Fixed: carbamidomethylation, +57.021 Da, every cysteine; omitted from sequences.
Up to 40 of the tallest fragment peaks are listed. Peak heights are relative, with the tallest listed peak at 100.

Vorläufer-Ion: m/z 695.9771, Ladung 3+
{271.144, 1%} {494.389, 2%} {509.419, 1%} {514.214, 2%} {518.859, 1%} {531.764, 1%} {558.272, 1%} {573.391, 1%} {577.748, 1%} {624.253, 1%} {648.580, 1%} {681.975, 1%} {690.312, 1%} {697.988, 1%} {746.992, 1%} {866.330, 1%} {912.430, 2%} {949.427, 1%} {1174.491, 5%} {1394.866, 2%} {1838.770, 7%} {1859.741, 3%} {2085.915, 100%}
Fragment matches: y8+ (912.430) | y16+ (1859.741) | b10+ (1174.491) | b16+ (1838.770) | parent-NH3+++ (690.312) | parent+ (2085.915)
Candidate: ILFMNTGPDFPTSSYETK and a calcium ion in place of two protons (+37.947 Da), position not fixed by the fragments
Confidence: 40%
Other candidates: none in contention

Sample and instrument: Origin (species): Caulobacter vibrioides NA1000. Sample details: strain: NA1000; medium: PYE. Proteins were digested with trypsin. The peptides were measured on timsTOF Pro.